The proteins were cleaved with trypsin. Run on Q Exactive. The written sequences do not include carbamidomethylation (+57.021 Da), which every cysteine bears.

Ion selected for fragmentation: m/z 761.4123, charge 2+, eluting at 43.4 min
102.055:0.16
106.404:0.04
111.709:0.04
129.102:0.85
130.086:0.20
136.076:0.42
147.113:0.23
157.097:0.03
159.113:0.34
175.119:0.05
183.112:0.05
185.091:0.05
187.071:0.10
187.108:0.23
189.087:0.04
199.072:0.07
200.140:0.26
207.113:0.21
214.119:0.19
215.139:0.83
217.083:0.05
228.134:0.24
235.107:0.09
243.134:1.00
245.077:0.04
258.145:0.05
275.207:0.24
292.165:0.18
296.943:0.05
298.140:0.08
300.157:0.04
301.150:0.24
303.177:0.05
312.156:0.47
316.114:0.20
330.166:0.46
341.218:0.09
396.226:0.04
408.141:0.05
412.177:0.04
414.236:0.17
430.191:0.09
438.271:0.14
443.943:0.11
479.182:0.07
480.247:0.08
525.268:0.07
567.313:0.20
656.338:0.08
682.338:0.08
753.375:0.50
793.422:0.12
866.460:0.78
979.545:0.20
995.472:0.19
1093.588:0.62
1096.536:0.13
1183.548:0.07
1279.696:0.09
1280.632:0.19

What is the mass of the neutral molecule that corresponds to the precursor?
1520.810 Da = 2 × (m/z − 1.00728).

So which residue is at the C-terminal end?
It is lysine (K).

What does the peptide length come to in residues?
Residues: 13.

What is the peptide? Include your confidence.
IESVNIIADEYKK
Confidence: 0.99

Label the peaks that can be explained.
102.06 (imm E) | 129.10 (y1-H2O) | 130.09 (y1-NH3) | 136.08 (imm Y) | 147.11 (y1) | 159.11 (internal SV-CO) | 187.07 (internal AD) | 187.11 (internal SV) | 189.09 (internal ES-CO) | 199.07 (internal ES-H2O) | 200.14 (internal NI-CO) | 214.12 (internal VN) | 215.14 (a2) | 217.08 (internal ES) | 228.13 (internal NI) | 243.13 (b2) | 245.08 (internal DE) | 275.21 (y2) | 292.17 (internal YK) | 300.16 (internal IAD) | 301.15 (internal SVN) | 312.16 (b3-H2O) | 316.11 (internal ADE) | 330.17 (b3) | 341.22 (internal NII) | 408.14 (internal DEY) | 414.24 (internal SVNI) | 430.19 (internal ESVN) | 438.27 (y3) | 525.27 (b5-H2O) | 567.31 (y4) | 682.34 (y5) | 753.38 (y6) | 866.46 (y7) | 979.55 (y8) | 1093.59 (y9) | 1279.70 (y11)

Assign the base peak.
m/z 243.134 represents b2, namely the first 2 residues (IE), charge 1+.

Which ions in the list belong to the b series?
b2 and b3.

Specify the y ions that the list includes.
y1, y2, y3, y4, y5, y6, y7, y8, y9 and y11.